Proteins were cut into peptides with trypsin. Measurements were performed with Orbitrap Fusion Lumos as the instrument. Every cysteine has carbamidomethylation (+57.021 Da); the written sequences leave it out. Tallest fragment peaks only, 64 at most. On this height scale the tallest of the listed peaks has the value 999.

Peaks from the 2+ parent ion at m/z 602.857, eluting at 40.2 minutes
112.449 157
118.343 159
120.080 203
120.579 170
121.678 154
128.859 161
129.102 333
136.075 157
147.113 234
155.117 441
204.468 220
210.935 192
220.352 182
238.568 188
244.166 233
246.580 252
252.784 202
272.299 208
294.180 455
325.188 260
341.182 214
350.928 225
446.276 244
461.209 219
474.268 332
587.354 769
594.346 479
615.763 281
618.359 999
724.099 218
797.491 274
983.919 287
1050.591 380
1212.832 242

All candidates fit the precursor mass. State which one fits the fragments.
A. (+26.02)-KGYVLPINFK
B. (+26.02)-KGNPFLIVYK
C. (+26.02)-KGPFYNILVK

Answer: A

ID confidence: 90%
Ions assigned: 120.080 imm(F) | 129.102 y1-H2O | 136.075 imm(Y) | 147.113 y1 | 155.117 b1 | 294.180 y2 | 325.188 internal-PIN | 446.276 a4 | 474.268 b4 | 587.354 b5 | 594.346 precursor-NH3++ | 618.359 y5 | 797.491 b7 | 1050.591 y9